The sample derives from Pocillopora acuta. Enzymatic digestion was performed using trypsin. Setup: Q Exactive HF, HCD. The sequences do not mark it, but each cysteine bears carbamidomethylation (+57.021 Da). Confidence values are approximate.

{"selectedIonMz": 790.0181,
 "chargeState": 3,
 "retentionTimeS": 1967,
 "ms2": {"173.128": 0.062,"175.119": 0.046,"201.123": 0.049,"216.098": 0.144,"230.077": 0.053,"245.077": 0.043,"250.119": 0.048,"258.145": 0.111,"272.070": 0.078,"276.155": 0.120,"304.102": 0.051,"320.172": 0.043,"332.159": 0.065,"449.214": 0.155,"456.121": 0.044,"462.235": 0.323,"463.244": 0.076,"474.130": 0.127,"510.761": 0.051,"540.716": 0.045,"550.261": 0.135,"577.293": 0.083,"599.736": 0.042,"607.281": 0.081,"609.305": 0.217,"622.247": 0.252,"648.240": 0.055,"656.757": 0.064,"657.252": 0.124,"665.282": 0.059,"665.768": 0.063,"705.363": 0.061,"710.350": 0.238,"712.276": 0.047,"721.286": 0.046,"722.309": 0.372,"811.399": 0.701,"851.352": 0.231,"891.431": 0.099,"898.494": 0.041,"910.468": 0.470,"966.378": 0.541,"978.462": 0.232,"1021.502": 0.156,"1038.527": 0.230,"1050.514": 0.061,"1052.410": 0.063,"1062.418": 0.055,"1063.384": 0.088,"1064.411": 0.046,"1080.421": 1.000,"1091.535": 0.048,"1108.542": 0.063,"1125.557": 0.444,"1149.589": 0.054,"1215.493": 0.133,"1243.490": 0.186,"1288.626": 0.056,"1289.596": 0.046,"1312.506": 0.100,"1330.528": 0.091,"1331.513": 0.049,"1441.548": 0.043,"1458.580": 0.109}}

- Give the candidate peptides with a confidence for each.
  {"RYETGDEDNYSQVTTFWEK": "high, 99%"}

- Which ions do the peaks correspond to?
  276.155 (y2), 462.235 (y3), 609.305 (y4), 710.350 (y5), 811.399 (y6), 910.468 (y7), 1038.527 (y8), 1125.557 (y9), 1288.626 (y10), 320.172 (b2), 449.214 (b3), 550.261 (b4), 607.281 (b5), 722.309 (b6), 851.352 (b7), 966.378 (b8), 1080.421 (b9), 540.716 (b9++), 1243.490 (b10), 622.247 (b10++), 1330.528 (b11), 665.768 (b11++), 1458.580 (b12), 258.145 (y2-H2O), 1021.502 (y8-NH3), 510.761 (y8-H2O++), 1108.542 (y9-NH3), 1062.418 (b9-H2O), 1063.384 (b9-NH3), 1312.506 (b11-H2O), 656.757 (b11-H2O++), 657.252 (b11-NH3++), 1441.548 (b12-NH3), 721.286 (b12-NH3++), 1215.493 (a10), 173.128 (internal VT-CO), 201.123 (internal VT), 216.098 (internal SQ), 230.077 (internal DN), 245.077 (internal DE)

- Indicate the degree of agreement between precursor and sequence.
  A theoretical m/z of 790.0170 puts the error at +1.4 ppm.

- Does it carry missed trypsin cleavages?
  1 left uncut: after R1.